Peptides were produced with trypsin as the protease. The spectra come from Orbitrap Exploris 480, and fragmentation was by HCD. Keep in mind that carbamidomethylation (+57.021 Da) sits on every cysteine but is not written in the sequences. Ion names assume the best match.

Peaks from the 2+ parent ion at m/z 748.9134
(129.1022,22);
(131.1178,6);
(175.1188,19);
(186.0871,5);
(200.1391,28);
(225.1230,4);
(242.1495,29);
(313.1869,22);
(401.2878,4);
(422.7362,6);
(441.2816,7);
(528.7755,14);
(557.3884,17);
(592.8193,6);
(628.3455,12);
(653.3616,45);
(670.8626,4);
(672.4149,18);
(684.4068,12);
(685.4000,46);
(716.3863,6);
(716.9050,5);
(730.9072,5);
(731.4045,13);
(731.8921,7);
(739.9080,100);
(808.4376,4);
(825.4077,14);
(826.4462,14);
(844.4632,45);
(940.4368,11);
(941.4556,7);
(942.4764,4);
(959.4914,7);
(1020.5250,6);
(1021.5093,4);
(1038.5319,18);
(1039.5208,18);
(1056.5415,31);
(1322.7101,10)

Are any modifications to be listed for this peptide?
Yes, the peptide bears deamidation on N6.

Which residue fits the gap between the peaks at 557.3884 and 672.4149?
The observed gap, 115.0265, agrees with the residue mass of aspartate (D), 115.0269.

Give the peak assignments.
175.1188 = y1 | 401.2878 = y3 | 557.3884 = y4 | 672.4149 = y5 | 844.4632 = y7 | 422.7362 = y7++ | 959.4914 = y8 | 1056.5415 = y9 | 528.7755 = y9++ | 592.8193 = y10++ | 628.3455 = y11++ | 242.1495 = b2 | 313.1869 = b3 | 441.2816 = b4 | 653.3616 = b6 | 825.4077 = b8 | 940.4368 = b9 | 1322.7101 = b12 | 826.4462 = y7-H2O | 1038.5319 = y9-H2O | 1039.5208 = y9-NH3 | 225.1230 = b2-NH3 | 739.9080 = precursor-H2O++ | 200.1391 = int AK

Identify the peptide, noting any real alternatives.
LQAKPN[Deamidated]GDDRLLR (confident, 99%)

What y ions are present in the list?
y1, y3, y4, y5, y7, y8, y9, y10 and y11.

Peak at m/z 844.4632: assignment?
That's y7 at m/z 844.4632, in other words the last 7 residues (GDDRLLR), charge 1+.

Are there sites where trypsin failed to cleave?
1; cleavage was missed after R10.